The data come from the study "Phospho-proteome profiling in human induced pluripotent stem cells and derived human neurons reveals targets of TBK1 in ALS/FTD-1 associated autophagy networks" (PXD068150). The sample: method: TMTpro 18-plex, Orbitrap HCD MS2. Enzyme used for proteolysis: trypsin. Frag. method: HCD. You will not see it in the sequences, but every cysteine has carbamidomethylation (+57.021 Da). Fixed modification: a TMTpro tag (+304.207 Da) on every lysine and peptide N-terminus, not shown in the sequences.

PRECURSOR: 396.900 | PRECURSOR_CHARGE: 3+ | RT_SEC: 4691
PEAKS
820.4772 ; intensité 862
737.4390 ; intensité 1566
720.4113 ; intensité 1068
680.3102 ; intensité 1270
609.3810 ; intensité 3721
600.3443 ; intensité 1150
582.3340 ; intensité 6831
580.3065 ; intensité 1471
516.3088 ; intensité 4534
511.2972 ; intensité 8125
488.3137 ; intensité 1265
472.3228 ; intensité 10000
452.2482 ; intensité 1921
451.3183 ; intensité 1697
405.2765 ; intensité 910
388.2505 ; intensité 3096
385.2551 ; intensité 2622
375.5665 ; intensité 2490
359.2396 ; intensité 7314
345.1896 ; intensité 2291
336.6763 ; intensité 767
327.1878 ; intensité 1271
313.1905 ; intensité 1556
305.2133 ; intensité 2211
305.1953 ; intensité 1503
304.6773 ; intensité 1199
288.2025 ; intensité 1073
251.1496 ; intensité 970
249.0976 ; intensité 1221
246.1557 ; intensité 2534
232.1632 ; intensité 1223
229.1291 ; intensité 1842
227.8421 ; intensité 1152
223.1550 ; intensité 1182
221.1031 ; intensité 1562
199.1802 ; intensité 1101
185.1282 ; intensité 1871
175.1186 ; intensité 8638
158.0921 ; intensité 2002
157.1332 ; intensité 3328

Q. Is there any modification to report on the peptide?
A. Yes. Modification entry: oxidation on M1.

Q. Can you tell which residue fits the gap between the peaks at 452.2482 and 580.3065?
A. The spacing of 128.0583 matches glutamine (Q), whose residue mass is 128.0586.

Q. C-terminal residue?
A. Arginine, R.

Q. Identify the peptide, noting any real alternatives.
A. M(ox)QHLIAR (confidence 99%)

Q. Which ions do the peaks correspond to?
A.
175.1186	y1 +R
246.1557	y2 +A
359.2396	y3 +I
472.3228	y4 +L
609.3810	y5 +H
305.1953	y5++
737.4390	y6 +Q
452.2482	b1 +M(ox)
580.3065	b2 +Q
158.0921	y1-NH3
229.1291	y2-NH3
720.4113	y6-NH3
516.3088	b2-CH4SO
375.5665	parent-CH4SO+++
157.1332	internal-IA-CO
185.1282	internal-IA
223.1550	internal-HL-CO
251.1496	internal-HL
305.2133	whole tag

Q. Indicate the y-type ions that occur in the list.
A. y1, y2, y3, y4, y5 and y6.